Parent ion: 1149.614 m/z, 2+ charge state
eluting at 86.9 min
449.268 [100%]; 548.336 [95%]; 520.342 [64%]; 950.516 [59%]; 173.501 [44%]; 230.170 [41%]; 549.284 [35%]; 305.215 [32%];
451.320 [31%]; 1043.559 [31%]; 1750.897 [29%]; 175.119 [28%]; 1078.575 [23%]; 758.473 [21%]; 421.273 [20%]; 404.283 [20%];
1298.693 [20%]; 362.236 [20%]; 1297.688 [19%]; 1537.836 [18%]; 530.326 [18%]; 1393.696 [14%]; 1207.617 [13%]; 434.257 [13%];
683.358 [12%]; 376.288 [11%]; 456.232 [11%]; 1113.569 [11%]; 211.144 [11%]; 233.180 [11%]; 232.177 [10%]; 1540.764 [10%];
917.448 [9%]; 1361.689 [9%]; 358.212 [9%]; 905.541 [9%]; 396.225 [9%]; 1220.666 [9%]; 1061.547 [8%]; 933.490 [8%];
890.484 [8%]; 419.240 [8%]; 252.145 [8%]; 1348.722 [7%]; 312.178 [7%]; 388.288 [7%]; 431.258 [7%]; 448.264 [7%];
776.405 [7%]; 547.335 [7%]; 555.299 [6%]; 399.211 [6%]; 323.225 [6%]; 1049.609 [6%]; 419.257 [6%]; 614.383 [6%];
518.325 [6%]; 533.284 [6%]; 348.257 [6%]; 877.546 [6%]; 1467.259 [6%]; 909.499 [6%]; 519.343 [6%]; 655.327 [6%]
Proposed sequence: (tmtpro)-GSVPLFWEQPGLQVGSHR 0.99
Mods: a TMTpro tag on the N-terminus
Formula: C99[13C]7H161N27[15N]2O28
Calculated monoisotopic mass: 2297.2241 Da
Explained intensity: 60%
Bond coverage: 14 of 17
Observed mass: 2297.213 Da
Fragment annotation: 175.12 = y1, 211.14 = internal-PL, 305.22 = cleaved tag, 312.18 = y2, 358.21 = internal-PLF, 362.24 = b1, 396.23 = internal-QPGL, 399.21 = y3, 421.27 = a2, 431.26 = b2-H2O, 449.27 = b2, 456.23 = y4, 520.34 = a3, 530.33 = b3-H2O, 548.34 = b3, 555.30 = y5, 683.36 = y6, 758.47 = b5, 877.55 = a6, 905.54 = b6, 933.49 = y9-NH3, 950.52 = y9, 1061.55 = y10-NH3, 1078.58 = y10, 1207.62 = y11, 1220.67 = b8, 1348.72 = b9, 1393.70 = y12, 1540.76 = y13, 1750.90 = y15

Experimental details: Source species: Rattus norvegicus. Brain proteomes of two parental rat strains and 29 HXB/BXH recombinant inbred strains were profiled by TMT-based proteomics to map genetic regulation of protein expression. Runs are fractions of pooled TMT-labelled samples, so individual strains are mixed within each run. Sample details: material: whole brain. Enzymatic digestion was performed using trypsin. Precursors were fragmented using HCD; instrument: Orbitrap Fusion.